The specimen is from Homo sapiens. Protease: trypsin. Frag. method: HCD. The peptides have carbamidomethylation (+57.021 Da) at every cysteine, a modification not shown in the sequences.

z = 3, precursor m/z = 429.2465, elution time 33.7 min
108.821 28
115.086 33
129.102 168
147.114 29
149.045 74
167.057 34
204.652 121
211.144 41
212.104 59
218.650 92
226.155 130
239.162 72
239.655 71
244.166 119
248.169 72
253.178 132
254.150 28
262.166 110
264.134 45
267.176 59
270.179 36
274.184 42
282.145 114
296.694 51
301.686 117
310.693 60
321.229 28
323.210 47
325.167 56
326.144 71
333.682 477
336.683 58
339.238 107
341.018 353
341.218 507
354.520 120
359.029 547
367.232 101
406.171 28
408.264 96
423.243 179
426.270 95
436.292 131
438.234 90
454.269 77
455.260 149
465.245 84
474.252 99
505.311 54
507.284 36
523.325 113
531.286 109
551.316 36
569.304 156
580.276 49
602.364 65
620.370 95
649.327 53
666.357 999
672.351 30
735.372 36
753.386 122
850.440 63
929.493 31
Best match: PKLPPSPNNPPK
Est. probability: 0.99
Modifications: none; Chemical formula: C59H96N16O16; Monoisotopic mass: 1284.7190 Da; Explained intensity: 62%; Cleavages seen: 10 of 11; Protein's organism: Homo sapiens; Precursor neutral mass: 1284.718 Da
Annotation:
* 666.357 = y6
* 341.218 = y3
* 333.682 = y6++
* 423.243 = precursor-H2O+++
* 129.102 = y1-H2O
* 569.304 = y5
* 455.260 = y4
* 436.292 = b4
* 226.155 = b2
* 753.386 = y7
* 244.166 = y2
* 301.686 = b6-H2O++
* 282.145 = internal-PPS
* 339.238 = b3
* 474.252 = y9++
* 620.370 = b6
* 218.650 = b4++
* 438.234 = y4-NH3
* 465.245 = y9-H2O++
* 326.144 = internal-PNN
* 602.364 = b6-H2O
* 850.440 = y8
* 310.693 = b6++
* 212.104 = internal-PN
* 267.176 = b5++
* 325.167 = y6-NH3++
* 649.327 = y6-NH3
* 323.210 = y3-H2O
* 264.134 = internal-PPS-H2O
* 211.144 = internal-LP
* 735.372 = y7-H2O
* 929.493 = y9-H2O
* 147.114 = y1
* 321.229 = b3-H2O